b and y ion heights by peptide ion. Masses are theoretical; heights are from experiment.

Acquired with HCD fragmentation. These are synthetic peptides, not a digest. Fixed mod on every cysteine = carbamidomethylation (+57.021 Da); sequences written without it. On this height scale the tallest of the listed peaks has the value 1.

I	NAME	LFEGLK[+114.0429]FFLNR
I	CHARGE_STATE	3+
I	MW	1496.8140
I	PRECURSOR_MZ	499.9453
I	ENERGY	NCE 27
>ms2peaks
175.119 ; intensité 0.080 y1
201.627 ; intensité 0.010 y3(2+)
261.160 ; intensité 0.400 b2
275.161 ; intensité 0.060 y4(2+)
289.162 ; intensité 0.250 y2
348.695 ; intensité 0.050 y5(2+)
390.202 ; intensité 0.120 b3
401.727 ; intensité 0.020 b6(2+)
402.246 ; intensité 0.610 y3
447.224 ; intensité 0.110 b4
469.764 ; intensité 0.310 y6(2+)
526.306 ; intensité 0.120 y7(2+)
549.314 ; intensité 0.760 y4
554.817 ; intensité 0.230 y8(2+)
560.308 ; intensité 0.110 b5
619.338 ; intensité 0.380 y9(2+)
662.358 ; intensité 0.010 b10(2+)
692.872 ; intensité 0.490 y10(2+)
696.383 ; intensité 1.000 y5
802.446 ; intensité 0.080 b6
938.521 ; intensité 0.160 y6
949.514 ; intensité 0.080 b7
1051.605 ; intensité 0.020 y7
1096.583 ; intensité 0.020 b8
1108.626 ; intensité 0.070 y8

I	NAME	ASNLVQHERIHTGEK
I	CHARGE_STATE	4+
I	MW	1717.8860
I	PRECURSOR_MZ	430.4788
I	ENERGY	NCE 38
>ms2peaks
147.113 ; intensité 1.000 y1
159.076 ; intensité 0.787 b2
273.119 ; intensité 0.107 b3
276.155 ; intensité 0.160 y2
286.145 ; intensité 0.080 y5(2+)
333.177 ; intensité 0.733 y3
412.214 ; intensité 0.040 y10(3+)
420.738 ; intensité 0.120 y7(2+)
429.230 ; intensité 0.067 b11(3+)
434.225 ; intensité 1.000 y4
445.237 ; intensité 0.080 y11(3+)
485.259 ; intensité 0.187 y8(2+)
553.789 ; intensité 0.920 y9(2+)
571.283 ; intensité 0.280 y5
617.818 ; intensité 0.547 y10(2+)
667.352 ; intensité 0.747 y11(2+)
684.367 ; intensité 0.093 y6
723.894 ; intensité 0.213 y12(2+)
780.916 ; intensité 0.040 y13(2+)
786.898 ; intensité 0.053 b14(2+)
824.432 ; intensité 0.067 y14(2+)
840.469 ; intensité 0.187 y7
969.511 ; intensité 0.360 y8
1106.570 ; intensité 0.333 y9

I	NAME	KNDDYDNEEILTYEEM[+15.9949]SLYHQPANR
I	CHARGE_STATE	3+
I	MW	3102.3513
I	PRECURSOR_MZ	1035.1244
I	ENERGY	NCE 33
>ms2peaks
175.119 ; intensité 0.422 y1
289.162 ; intensité 0.044 y2
358.172 ; intensité 0.089 b3
360.199 ; intensité 0.067 y3
361.688 ; intensité 0.133 y6(2+)
457.252 ; intensité 1.000 y4
473.199 ; intensité 0.089 b4
543.278 ; intensité 0.022 y9(2+)
562.212 ; intensité 0.089 b9(2+)
585.310 ; intensité 0.378 y5
616.796 ; intensité 0.022 y10(2+)
618.754 ; intensité 0.044 b10(2+)
636.262 ; intensité 0.044 b5
675.296 ; intensité 0.044 b11(2+)
722.369 ; intensité 0.378 y6
751.289 ; intensité 0.133 b6
865.332 ; intensité 0.044 b7
885.433 ; intensité 0.378 y7
934.436 ; intensité 0.089 y15(2+)
994.375 ; intensité 0.067 b8
998.517 ; intensité 0.089 y8
1055.499 ; intensité 0.044 y17(2+)
1085.549 ; intensité 0.133 y9
1123.417 ; intensité 0.178 b9
1236.501 ; intensité 0.133 b10
1349.586 ; intensité 0.044 b11

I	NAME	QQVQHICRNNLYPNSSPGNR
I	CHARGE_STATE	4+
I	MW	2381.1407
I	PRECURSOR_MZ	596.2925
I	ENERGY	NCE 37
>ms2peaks
175.119 ; intensité 0.111 y1
222.122 ; intensité 0.242 y4(2+)
257.124 ; intensité 0.051 b2
265.638 ; intensité 0.020 y5(2+)
289.162 ; intensité 0.020 y2
346.183 ; intensité 0.162 y3
356.193 ; intensité 0.051 b3
366.175 ; intensité 0.030 y7(2+)
414.702 ; intensité 0.051 y8(2+)
443.236 ; intensité 1.000 y4
484.251 ; intensité 0.020 b4
530.268 ; intensité 0.192 y5
551.276 ; intensité 0.020 b13(3+)
582.788 ; intensité 0.030 b9(2+)
617.300 ; intensité 0.444 y6
618.301 ; intensité 0.081 b15(3+)
621.310 ; intensité 0.020 b5
639.810 ; intensité 0.212 b10(2+)
696.352 ; intensité 0.141 b11(2+)
731.343 ; intensité 0.242 y7
777.883 ; intensité 0.081 b12(2+)
828.396 ; intensité 0.444 y8
881.426 ; intensité 0.030 y15(2+)

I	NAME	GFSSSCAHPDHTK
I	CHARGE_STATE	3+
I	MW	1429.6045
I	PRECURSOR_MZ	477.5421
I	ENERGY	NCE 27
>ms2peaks
147.113 ; intensité 0.020 y1
205.097 ; intensité 0.120 b2
248.160 ; intensité 0.040 y2
292.129 ; intensité 0.020 b3
385.219 ; intensité 0.040 y3
466.193 ; intensité 0.010 b5
483.217 ; intensité 0.030 y8(2+)
526.733 ; intensité 0.130 y9(2+)
570.249 ; intensité 0.190 y10(2+)
597.299 ; intensité 0.150 y5
613.765 ; intensité 1.000 y11(2+)
734.358 ; intensité 0.030 y6
805.395 ; intensité 0.020 y7

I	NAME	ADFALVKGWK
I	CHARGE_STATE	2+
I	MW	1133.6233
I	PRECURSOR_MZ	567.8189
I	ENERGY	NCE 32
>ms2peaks
147.113 ; intensité 0.340 y1
187.071 ; intensité 0.270 b2
333.192 ; intensité 0.090 y2
334.140 ; intensité 0.700 b3
365.734 ; intensité 0.130 y6(2+)
390.214 ; intensité 0.440 y3
401.253 ; intensité 0.250 y7(2+)
405.177 ; intensité 0.330 b4
474.787 ; intensité 1.000 y8(2+)
532.300 ; intensité 0.340 y9(2+)
617.377 ; intensité 0.660 y5
730.461 ; intensité 0.840 y6
745.424 ; intensité 0.010 b7
801.498 ; intensité 0.810 y7
948.567 ; intensité 0.300 y8
988.525 ; intensité 0.070 b9
1063.594 ; intensité 0.060 y9

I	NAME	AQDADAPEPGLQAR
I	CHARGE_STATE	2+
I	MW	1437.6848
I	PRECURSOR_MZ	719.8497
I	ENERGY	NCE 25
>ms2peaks
175.119 ; intensité 0.020 y1
200.103 ; intensité 0.230 b2
246.156 ; intensité 0.040 y2
315.130 ; intensité 0.210 b3
374.215 ; intensité 0.060 y3
386.167 ; intensité 0.120 b4
434.238 ; intensité 0.040 y8(2+)
469.756 ; intensité 0.020 y9(2+)
501.194 ; intensité 0.170 b5
544.320 ; intensité 0.010 y5
572.231 ; intensité 0.320 b6
620.302 ; intensité 0.010 y12(2+)
641.373 ; intensité 0.420 y6
684.331 ; intensité 0.020 y13(2+)
770.416 ; intensité 0.030 y7
798.326 ; intensité 0.090 b8
867.468 ; intensité 1.000 y8
938.505 ; intensité 0.200 y9
1053.532 ; intensité 0.160 y10
1065.485 ; intensité 0.010 b11
1124.569 ; intensité 0.060 y11
1239.596 ; intensité 0.150 y12

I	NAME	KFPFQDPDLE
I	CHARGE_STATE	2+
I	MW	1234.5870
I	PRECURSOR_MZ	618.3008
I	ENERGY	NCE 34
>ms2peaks
148.060 ; intensité 1.000 y1
261.145 ; intensité 0.349 y2
276.171 ; intensité 0.221 b2
382.192 ; intensité 0.023 b6(2+)
473.224 ; intensité 0.209 y4
520.292 ; intensité 0.047 b4
588.251 ; intensité 0.058 y5
648.350 ; intensité 0.070 b5
763.377 ; intensité 0.256 b6
860.430 ; intensité 0.023 b7
975.457 ; intensité 0.547 b8
1088.541 ; intensité 0.081 b9